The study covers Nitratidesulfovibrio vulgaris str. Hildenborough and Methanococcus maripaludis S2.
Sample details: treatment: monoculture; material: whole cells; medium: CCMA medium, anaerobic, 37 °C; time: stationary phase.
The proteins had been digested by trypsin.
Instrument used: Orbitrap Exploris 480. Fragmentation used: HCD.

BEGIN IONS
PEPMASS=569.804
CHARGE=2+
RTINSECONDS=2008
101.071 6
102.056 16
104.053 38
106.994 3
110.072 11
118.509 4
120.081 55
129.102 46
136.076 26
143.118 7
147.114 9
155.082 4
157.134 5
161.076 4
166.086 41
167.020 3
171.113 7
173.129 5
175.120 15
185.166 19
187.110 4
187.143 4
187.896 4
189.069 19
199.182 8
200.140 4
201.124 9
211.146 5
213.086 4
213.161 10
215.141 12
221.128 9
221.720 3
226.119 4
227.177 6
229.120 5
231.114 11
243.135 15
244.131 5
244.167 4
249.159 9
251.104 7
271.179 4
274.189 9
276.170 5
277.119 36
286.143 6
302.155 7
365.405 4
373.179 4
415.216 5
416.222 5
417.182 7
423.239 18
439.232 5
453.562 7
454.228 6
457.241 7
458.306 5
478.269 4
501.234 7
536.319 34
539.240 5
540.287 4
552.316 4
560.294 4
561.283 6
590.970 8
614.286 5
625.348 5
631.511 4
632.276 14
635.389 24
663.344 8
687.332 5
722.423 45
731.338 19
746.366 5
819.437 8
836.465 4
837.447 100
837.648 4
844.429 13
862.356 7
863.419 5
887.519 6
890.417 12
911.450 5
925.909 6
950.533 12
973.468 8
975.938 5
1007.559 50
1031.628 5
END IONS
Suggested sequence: MGIDSVIFTR (0.50) / MGLDSVIFTR (0.50)
Leucine and isoleucine cannot be told apart here.
Neutral mass: 1137.593 Da
Matched peaks for the leading candidate:
837.447	y7
120.081	imm. F
1007.559	y9
722.423	y6
104.053	imm. M
536.319	y4
635.389	y5
185.166	internal-VI-CO
189.069	b2
423.239	y3
175.120	y1
950.533	y8
213.161	internal-VI
201.124	internal-ID-CO
819.437	y7-H2O
417.182	b4
302.155	b3
143.118	internal-GI-CO
171.113	internal-GI
286.143	internal-GID
561.283	p-NH3^2
276.170	y2
229.120	internal-ID
187.110	internal-SV
161.076	a2